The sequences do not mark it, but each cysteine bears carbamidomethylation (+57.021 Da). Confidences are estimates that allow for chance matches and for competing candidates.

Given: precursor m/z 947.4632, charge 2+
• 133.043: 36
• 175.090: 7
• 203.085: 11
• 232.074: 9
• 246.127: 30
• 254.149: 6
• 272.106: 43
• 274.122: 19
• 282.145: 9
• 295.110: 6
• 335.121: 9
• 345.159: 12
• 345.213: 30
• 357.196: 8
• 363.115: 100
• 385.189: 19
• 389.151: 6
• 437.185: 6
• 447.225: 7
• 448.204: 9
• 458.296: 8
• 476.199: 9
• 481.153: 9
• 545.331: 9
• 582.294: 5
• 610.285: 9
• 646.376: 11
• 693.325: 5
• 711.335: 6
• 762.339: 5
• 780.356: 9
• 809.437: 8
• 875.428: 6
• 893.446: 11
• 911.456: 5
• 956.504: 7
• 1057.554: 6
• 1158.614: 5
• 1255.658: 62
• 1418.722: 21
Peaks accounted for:
* 345.213 = y3
* 458.296 = y4
* 545.331 = y5
* 646.376 = y6
* 809.437 = y7
* 956.504 = y8
* 1057.554 = y9
* 1158.614 = y10
* 1255.658 = y11
* 1418.722 = y12
* 203.085 = b2
* 363.115 = b3
* 476.199 = b4
* 175.090 = a2
* 335.121 = a3
* 448.204 = a4
* 232.074 = internal AC
* 246.127 = internal CI-CO
* 274.122 = internal CI
* 345.159 = internal ACI
* 437.185 = internal CIY
* 447.225 = internal PTTF
* 610.285 = internal PTTFY
* 711.335 = internal PTTFYT
* 133.043 = imm(C(cam))
Sequence: MACIYPTTFYTSLPTK
Chance of being right: 0.99
Mods: only the fixed ones
Formula: C87H132N18O25S2
Calculated monoisotopic mass: 1892.9052 Da
Backbone bonds with an ion: 12 of 15

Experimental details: Sample details: run type: standard. Fragmentation | HCD. The peptides are synthetic standards.